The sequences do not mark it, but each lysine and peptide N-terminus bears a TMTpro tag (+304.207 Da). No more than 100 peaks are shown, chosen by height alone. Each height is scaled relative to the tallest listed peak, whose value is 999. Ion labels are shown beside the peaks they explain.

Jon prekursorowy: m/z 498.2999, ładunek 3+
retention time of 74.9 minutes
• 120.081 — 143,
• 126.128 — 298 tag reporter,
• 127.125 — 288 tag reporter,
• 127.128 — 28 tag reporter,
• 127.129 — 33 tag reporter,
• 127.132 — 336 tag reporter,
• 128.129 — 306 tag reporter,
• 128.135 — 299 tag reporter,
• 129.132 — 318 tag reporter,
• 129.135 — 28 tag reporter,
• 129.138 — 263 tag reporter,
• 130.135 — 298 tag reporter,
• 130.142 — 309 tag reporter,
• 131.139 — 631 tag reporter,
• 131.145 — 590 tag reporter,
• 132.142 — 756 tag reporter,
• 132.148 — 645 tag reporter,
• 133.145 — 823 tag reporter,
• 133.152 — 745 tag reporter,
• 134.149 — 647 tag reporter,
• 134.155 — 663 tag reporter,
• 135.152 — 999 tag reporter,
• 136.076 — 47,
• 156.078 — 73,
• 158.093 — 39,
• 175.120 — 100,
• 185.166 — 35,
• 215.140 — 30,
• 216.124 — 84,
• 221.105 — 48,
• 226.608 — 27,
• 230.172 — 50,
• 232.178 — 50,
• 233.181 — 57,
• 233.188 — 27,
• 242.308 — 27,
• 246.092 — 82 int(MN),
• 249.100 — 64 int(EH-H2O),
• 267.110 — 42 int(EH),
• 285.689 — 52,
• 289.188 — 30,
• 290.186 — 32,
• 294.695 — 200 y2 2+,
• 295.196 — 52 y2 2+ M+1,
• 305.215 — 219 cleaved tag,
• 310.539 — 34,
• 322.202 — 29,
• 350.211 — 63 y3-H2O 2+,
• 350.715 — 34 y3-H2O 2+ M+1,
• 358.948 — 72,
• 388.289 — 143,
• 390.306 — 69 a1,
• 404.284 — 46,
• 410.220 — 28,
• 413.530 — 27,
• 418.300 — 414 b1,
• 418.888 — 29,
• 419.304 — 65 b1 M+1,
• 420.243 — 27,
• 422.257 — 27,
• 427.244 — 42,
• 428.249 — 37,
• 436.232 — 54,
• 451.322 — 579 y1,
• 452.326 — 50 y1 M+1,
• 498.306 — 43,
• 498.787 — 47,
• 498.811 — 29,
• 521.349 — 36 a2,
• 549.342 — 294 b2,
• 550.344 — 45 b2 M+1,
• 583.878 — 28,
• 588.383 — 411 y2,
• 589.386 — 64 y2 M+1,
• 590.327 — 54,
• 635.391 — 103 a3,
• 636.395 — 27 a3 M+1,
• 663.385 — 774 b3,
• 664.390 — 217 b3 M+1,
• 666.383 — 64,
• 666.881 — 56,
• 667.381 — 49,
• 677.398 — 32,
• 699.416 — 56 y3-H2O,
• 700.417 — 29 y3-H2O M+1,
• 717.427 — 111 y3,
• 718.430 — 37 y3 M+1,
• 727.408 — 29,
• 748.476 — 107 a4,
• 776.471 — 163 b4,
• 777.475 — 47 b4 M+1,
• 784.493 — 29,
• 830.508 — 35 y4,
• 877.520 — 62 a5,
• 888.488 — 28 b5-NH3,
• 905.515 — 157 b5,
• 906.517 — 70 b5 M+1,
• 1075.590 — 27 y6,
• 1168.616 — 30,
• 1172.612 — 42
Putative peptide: LMNLEHK
Match confidence: 0.99
Elemental formula: C54[13C]14H115N13[15N]4O17S | Error: +3.3 ppm | Bond coverage: 6 of 6 | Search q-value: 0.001 | From protein: Chromodomain-helicase-DNA-binding protein 9 (Chd9, Q8BYH8) | Protein positions: 1014-1020 | Taxon: Mus musculus | Neutral mass: 1491.878 Da | Order not shown by the fragments: none

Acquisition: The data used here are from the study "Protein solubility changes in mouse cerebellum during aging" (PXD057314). Organism: Mus musculus. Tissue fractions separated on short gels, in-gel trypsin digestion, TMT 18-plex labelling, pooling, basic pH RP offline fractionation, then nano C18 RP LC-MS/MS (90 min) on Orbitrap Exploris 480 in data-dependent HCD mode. Sample details: run type: fraction series; material: cerebellum; fraction: 20. Protein digestion was performed with trypsin. Fragmentation was carried out by HCD, with Orbitrap Exploris 480 as the instrument.